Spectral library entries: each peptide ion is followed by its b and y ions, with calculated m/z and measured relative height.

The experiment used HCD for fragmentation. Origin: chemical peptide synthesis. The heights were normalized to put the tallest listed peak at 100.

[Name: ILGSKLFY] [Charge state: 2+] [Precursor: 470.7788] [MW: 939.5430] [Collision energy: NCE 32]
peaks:
mz=182.081; height=35; annotation=y1
mz=227.175; height=50; annotation=b2
mz=284.197; height=3; annotation=b3
mz=329.150; height=14; annotation=y2
mz=371.229; height=2; annotation=b4
mz=414.237; height=5; annotation=y7^2
mz=442.234; height=4; annotation=y3
mz=499.324; height=59; annotation=b5
mz=570.329; height=17; annotation=y4
mz=612.408; height=8; annotation=b6
mz=657.361; height=10; annotation=y5
mz=714.382; height=100; annotation=y6
mz=759.476; height=7; annotation=b7
mz=827.466; height=51; annotation=y7

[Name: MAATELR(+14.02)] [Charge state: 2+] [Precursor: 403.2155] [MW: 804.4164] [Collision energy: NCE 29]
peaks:
mz=189.135; height=18; annotation=y1
mz=203.085; height=35; annotation=b2
mz=274.122; height=7; annotation=b3
mz=302.219; height=26; annotation=y2
mz=431.261; height=12; annotation=y3
mz=532.309; height=32; annotation=y4
mz=603.346; height=100; annotation=y5
mz=674.383; height=81; annotation=y6

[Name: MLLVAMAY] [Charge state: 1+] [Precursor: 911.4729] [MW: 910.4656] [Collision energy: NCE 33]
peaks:
mz=182.081; height=6; annotation=y1
mz=245.132; height=93; annotation=b2
mz=253.118; height=16; annotation=y2
mz=358.216; height=100; annotation=b3
mz=384.159; height=6; annotation=y3
mz=457.284; height=25; annotation=b4
mz=528.321; height=33; annotation=b5
mz=659.362; height=8; annotation=b6
mz=730.399; height=3; annotation=b7

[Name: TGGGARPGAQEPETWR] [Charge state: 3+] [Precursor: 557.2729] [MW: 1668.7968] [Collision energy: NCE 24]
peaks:
mz=159.076; height=25; annotation=b2
mz=175.119; height=2; annotation=y1
mz=216.098; height=5; annotation=b3
mz=273.119; height=2; annotation=b4
mz=344.156; height=5; annotation=b5
mz=344.674; height=30; annotation=y5^2
mz=363.188; height=1; annotation=b9^2
mz=427.217; height=12; annotation=b10^2
mz=462.246; height=3; annotation=y3
mz=473.225; height=1; annotation=y7^2
mz=491.739; height=24; annotation=b11^2
mz=500.258; height=5; annotation=b6
mz=540.265; height=1; annotation=b12^2
mz=585.781; height=5; annotation=y10^2
mz=591.289; height=3; annotation=y4
mz=655.310; height=1; annotation=b14^2
mz=663.831; height=51; annotation=y11^2
mz=688.341; height=44; annotation=y5
mz=699.350; height=11; annotation=y12^2
mz=725.369; height=5; annotation=b9
mz=727.860; height=16; annotation=y13^2
mz=748.350; height=2; annotation=b15^2
mz=756.371; height=100; annotation=y14^2
mz=784.882; height=57; annotation=y15^2
mz=817.384; height=7; annotation=y6
mz=853.427; height=5; annotation=b10
mz=982.470; height=10; annotation=b11